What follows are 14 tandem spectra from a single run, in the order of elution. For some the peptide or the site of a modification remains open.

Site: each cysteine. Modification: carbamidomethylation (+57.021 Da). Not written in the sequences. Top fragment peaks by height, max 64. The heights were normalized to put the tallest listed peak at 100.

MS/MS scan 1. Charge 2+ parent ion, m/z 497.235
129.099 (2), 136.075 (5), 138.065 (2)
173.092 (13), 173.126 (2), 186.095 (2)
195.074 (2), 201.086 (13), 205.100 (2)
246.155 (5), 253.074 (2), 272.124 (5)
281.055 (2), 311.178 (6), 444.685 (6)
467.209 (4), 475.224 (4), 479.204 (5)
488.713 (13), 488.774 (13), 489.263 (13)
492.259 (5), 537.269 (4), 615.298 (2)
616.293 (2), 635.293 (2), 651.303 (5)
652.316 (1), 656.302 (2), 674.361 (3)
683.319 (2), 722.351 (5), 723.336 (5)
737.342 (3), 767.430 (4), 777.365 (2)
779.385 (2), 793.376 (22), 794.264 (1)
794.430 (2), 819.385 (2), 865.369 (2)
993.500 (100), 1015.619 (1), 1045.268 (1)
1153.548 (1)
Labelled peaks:
m/z 537.27: y4
m/z 651.30: y5 +N
m/z 722.35: y6 +A
m/z 793.38: y7 +A
m/z 201.09: b2 +AE
m/z 272.12: b3 +A
m/z 173.09: a2
m/z 488.71: precursor-NH3^2
Suggested sequence: AEAANFDQK
Est. probability: 99%
Calculated mass: 992.4563 Da
Share of listed intensity explained: 26%
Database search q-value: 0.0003
Neutral mass: 992.455 Da

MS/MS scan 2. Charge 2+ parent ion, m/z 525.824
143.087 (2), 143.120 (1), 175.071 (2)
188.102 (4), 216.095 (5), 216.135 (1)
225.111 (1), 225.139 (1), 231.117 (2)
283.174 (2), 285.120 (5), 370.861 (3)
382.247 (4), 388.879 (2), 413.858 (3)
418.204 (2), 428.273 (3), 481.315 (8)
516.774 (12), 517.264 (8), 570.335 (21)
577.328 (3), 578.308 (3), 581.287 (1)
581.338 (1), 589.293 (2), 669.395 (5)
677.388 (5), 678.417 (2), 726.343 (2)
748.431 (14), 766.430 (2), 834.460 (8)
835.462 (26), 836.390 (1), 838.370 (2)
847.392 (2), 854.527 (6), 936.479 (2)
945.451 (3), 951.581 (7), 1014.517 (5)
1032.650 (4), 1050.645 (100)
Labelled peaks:
m/z 570.34: y6
m/z 669.40: y7 +V
m/z 854.53: y9 +GK
m/z 951.58: y10 +P
m/z 382.25: b4
m/z 481.32: b5 +V
m/z 1050.65: precursor
Suggested sequence: VPGKVPGGALR
Est. probability: 90%
Calculated mass: 1049.6346 Da
Share of listed intensity explained: 50%
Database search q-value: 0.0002
Neutral mass: 1049.633 Da

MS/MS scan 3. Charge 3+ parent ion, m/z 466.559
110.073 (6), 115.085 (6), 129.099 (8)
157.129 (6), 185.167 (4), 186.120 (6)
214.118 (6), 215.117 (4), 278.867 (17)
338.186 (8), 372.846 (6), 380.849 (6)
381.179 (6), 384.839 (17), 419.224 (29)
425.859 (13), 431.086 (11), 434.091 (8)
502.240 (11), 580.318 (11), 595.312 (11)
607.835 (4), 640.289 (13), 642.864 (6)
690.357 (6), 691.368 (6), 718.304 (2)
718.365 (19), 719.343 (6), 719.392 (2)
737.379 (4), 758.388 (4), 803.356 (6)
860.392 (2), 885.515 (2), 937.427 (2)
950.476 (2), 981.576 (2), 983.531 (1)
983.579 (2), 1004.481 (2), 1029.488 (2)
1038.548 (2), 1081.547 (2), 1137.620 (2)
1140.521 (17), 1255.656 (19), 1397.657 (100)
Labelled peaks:
m/z 338.19: y2 +YR
m/z 595.31: y4 +KE
m/z 758.39: y5 +Y
m/z 502.24: y7^2 +NM
m/z 1140.52: y8 +H
m/z 380.85: y8^3
m/z 640.29: b6
m/z 803.36: b7 +Y
m/z 110.07: immonium H
Suggested sequence: SGIHNMYKEYR
Est. probability: 99%
Calculated mass: 1396.6558 Da
Share of listed intensity explained: 19%
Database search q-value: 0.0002
Neutral mass: 1396.655 Da

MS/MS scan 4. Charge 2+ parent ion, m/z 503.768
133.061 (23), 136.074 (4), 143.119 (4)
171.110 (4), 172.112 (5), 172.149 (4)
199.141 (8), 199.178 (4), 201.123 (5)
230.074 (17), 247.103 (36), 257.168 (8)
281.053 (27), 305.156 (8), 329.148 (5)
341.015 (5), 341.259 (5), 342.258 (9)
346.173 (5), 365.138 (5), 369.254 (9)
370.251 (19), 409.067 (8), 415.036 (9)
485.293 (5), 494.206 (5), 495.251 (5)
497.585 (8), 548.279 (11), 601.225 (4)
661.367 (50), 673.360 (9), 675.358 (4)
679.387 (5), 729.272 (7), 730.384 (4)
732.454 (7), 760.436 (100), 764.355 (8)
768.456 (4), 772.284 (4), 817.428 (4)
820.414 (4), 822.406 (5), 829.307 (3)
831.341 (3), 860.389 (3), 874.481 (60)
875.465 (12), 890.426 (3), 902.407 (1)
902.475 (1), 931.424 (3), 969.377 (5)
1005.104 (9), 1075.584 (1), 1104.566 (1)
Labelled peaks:
m/z 133.06: y1 +N
m/z 247.10: y2 +N
m/z 346.17: y3 +V
m/z 548.28: b4
m/z 661.37: b5 +L
m/z 760.44: b6 +V
m/z 874.48: b7 +N
m/z 230.07: y2-NH3
m/z 329.15: y3-NH3
m/z 136.07: immonium Y
Suggested sequence: VREYLVNN
Est. probability: 98%
Calculated mass: 1005.5243 Da
Share of listed intensity explained: 52%
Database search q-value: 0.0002
Neutral mass: 1005.521 Da

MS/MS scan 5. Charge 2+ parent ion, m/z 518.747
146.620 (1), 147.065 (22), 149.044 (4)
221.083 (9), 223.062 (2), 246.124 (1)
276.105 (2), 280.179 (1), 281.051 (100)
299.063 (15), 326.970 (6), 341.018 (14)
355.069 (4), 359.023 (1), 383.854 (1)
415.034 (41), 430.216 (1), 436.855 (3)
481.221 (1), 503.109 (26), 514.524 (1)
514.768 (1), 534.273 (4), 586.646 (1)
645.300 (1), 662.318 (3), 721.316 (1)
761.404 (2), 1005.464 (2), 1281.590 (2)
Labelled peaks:
m/z 534.27: y4
m/z 662.32: y5 +Q
m/z 761.40: y6 +V
m/z 276.11: b3 +SGM
m/z 430.22: y3-NH3
m/z 645.30: y5-NH3
Suggested sequence: SGMVQSWNK
Est. probability: 90%
Calculated mass: 1035.4808 Da
Share of listed intensity explained: 5%
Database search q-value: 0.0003
Neutral mass: 1035.479 Da

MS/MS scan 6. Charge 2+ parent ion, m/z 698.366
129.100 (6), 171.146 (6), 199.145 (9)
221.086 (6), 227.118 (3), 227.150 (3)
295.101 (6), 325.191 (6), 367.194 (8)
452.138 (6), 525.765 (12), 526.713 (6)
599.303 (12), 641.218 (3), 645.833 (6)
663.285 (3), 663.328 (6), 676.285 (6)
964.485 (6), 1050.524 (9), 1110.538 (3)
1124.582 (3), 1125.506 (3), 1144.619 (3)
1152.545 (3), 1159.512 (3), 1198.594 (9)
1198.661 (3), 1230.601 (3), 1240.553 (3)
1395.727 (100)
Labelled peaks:
m/z 1050.52: y9
m/z 525.77: y9^2
m/z 599.30: y10^2 +F
m/z 199.15: b2 +VV
m/z 171.15: a2
m/z 1395.73: precursor
Suggested sequence: VVFSGYEDKVPR
Est. probability: 90%
Calculated mass: 1394.7194 Da
Share of listed intensity explained: 57%
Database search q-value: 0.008
Neutral mass: 1394.717 Da

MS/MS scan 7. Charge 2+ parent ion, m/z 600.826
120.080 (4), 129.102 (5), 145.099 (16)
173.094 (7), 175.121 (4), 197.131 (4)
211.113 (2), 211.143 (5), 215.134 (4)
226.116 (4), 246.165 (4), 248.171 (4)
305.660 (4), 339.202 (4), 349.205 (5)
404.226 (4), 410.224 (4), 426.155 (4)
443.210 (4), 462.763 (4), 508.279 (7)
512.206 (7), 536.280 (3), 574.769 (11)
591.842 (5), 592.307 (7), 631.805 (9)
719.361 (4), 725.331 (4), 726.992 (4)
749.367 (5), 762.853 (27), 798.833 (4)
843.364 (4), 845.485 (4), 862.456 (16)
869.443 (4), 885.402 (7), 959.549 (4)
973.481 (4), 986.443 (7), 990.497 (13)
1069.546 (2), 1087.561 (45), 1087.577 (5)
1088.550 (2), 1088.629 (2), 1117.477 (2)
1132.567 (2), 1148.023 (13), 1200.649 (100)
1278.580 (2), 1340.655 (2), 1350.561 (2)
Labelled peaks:
m/z 349.21: y3 +TTK
m/z 749.37: y7
m/z 862.46: y8 +I
m/z 990.50: y9 +Q
m/z 1087.56: y10 +P
m/z 211.14: b2 +IP
m/z 339.20: b3 +Q
m/z 129.10: y1-H2O
m/z 973.48: y9-NH3
m/z 1069.55: y10-H2O
m/z 592.31: precursor-NH3^2
m/z 1200.65: precursor
Suggested sequence: IPQIDDGITTK
Est. probability: 99%
Calculated mass: 1199.6398 Da
Share of listed intensity explained: 50%
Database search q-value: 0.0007
Neutral mass: 1199.637 Da

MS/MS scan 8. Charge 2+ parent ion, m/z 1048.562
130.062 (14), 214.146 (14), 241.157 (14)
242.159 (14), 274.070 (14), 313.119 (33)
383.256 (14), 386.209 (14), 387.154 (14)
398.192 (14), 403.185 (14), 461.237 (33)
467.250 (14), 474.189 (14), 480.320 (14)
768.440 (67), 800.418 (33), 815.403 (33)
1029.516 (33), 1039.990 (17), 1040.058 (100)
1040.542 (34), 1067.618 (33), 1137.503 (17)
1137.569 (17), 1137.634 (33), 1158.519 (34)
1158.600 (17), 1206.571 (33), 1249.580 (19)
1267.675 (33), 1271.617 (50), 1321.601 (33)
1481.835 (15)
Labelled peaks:
m/z 768.44: y7
m/z 1029.52: y9 +CT
m/z 1271.62: y11 +LE
m/z 1067.62: b9
m/z 1040.06: precursor-NH3^2
Suggested sequence: QILIDNKLECTPPLTNAR
Est. probability: 60%
Neutral mass: 2095.109 Da

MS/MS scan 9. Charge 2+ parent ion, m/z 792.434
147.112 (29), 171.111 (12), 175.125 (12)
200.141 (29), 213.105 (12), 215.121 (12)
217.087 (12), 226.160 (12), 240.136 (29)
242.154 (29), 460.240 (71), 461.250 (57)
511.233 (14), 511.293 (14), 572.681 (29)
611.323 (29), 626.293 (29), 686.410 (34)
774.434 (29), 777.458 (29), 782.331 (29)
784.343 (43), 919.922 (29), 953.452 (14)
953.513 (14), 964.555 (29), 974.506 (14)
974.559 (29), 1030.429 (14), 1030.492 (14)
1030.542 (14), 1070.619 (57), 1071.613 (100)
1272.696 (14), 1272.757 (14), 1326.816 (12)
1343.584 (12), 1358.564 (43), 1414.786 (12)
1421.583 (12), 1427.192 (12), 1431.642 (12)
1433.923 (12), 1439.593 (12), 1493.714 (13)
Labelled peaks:
m/z 147.11: y1 +K
m/z 460.24: y4 +PSE
m/z 686.41: y6 +LI
m/z 1070.62: y10
m/z 171.11: b2 +GL
m/z 242.15: b3 +A
m/z 611.32: b7
Suggested sequence: GLAASNPTVSLIPSEK
Est. probability: 90%
Calculated mass: 1582.8566 Da
Share of listed intensity explained: 24%
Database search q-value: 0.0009
Neutral mass: 1582.853 Da

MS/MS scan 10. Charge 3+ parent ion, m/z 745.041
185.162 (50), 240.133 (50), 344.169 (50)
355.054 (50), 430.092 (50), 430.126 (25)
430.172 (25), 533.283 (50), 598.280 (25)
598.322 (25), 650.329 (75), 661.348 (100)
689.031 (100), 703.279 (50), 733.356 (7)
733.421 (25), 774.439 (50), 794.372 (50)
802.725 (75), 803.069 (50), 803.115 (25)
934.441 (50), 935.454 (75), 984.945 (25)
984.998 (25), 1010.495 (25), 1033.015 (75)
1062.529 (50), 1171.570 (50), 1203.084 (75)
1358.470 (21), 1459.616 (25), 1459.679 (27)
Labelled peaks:
m/z 533.28: y4
m/z 661.35: y5 +Q
m/z 774.44: y6 +I
m/z 1062.53: y8 +QC
m/z 650.33: b11^2
m/z 1459.68: b12 +C
Suggested sequence: LTEVDRETINQCIQIMNR
Est. probability: 90%
Calculated mass: 2232.0991 Da
Share of listed intensity explained: 23%
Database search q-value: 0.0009
Neutral mass: 2232.101 Da

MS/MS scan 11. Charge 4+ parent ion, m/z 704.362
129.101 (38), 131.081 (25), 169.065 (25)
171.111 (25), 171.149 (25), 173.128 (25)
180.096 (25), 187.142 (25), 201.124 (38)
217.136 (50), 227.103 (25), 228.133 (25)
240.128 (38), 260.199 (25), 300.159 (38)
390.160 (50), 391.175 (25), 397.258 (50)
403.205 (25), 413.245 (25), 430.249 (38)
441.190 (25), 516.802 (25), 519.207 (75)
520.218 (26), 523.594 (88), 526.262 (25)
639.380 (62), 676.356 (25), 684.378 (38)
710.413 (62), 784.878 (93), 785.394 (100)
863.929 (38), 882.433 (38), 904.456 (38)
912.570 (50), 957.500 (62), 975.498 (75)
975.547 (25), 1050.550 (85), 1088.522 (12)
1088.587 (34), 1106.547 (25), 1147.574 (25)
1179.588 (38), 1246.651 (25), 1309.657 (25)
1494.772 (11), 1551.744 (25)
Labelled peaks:
m/z 260.20: y2 +LK
m/z 397.26: y3 +H
m/z 639.38: y5 +EI
m/z 710.41: y6 +A
m/z 1050.55: y9 +PEN
m/z 1179.59: y10 +E
m/z 784.88: y13^2 +PYE
m/z 523.59: y13^3
m/z 863.93: y15^2 +SA
m/z 300.16: b3 +EGI
m/z 413.25: b4 +I
m/z 975.50: b9
m/z 1088.59: b10 +I
m/z 1246.65: b12 +SA
m/z 1088.52: b20^2
m/z 129.10: y1-H2O
m/z 1551.74: y13-NH3
m/z 957.50: b9-H2O
m/z 171.11: int GI
m/z 173.13: int IS-CO
m/z 201.12: int IS
m/z 227.10: int EP
m/z 519.21: int PYEE
Suggested sequence: EGIIKEFTGISAPYEEPENAEIHLK
Est. probability: 90%
Calculated mass: 2813.4123 Da
Share of listed intensity explained: 55%
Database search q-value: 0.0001
Neutral mass: 2813.419 Da

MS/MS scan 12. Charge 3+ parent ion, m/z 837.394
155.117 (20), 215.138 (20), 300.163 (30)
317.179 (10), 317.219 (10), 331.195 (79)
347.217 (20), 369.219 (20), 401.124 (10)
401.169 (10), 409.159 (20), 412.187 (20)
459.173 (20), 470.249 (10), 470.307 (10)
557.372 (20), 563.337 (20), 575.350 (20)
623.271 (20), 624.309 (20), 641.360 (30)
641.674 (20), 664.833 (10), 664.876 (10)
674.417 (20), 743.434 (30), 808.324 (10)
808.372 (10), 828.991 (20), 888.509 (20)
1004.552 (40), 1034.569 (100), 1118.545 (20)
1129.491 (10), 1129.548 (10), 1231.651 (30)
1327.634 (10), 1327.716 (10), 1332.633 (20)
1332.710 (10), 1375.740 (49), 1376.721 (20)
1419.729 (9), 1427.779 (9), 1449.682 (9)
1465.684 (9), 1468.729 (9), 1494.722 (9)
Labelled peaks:
m/z 575.35: y5
m/z 674.42: y6 +V
m/z 888.51: y8 +DV
m/z 1118.55: y10 +DD
m/z 1231.65: y11 +L
m/z 1332.71: y12 +T
m/z 1427.78: y13-H2O
Suggested sequence: EVGGYEDEDALTLDDDVVDLLSK
Est. probability: 90%
Calculated mass: 2509.1595 Da
Share of listed intensity explained: 13%
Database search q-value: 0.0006
Neutral mass: 2509.160 Da

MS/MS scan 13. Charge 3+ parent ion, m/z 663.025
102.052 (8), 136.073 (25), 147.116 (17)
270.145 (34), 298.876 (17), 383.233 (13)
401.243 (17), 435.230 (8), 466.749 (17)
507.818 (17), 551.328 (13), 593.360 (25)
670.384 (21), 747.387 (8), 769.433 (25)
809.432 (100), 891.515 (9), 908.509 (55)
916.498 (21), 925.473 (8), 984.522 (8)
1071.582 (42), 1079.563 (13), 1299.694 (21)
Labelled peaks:
m/z 593.36: y5
m/z 809.43: y7 +DT
m/z 908.51: y8 +V
m/z 1071.58: y9 +Y
m/z 1299.69: y11 +VE
m/z 401.24: b4
m/z 916.50: b9
m/z 1079.56: b10 +Y
m/z 270.15: b3-H2O
m/z 383.23: b4-H2O
m/z 670.38: b7-H2O
m/z 769.43: b8-H2O
m/z 136.07: immonium Y
Suggested sequence: SSILSSIVEYVDTAYVLK
Est. probability: 90%
Calculated mass: 1986.0561 Da
Share of listed intensity explained: 76%
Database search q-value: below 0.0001
Neutral mass: 1986.053 Da

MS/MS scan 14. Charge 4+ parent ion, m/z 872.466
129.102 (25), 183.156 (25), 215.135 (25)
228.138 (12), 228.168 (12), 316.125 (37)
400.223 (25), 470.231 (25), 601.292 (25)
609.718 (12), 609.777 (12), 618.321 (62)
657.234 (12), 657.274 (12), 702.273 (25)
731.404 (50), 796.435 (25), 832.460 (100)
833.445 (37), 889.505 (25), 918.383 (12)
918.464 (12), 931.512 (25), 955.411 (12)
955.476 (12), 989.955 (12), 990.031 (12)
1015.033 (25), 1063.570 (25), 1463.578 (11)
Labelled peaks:
m/z 618.32: y6
m/z 731.40: y7 +L
m/z 832.46: y8 +T
m/z 931.51: y9 +V
m/z 215.14: b2 +IT
m/z 1015.03: b21^2
m/z 601.29: y6-NH3
m/z 316.13: int NSN
Suggested sequence: ITGGLAATGADLEDVFKLGQAVNSNLVTLGASLDR
Est. probability: 60%
Neutral mass: 3485.835 Da

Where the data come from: Experimental condition: organism: Schwanniomyces etchellsii; strain: CECT 11406; material: yeast cells. Digestion enzyme: trypsin. For these measurements the instrument was TripleTOF 6600+.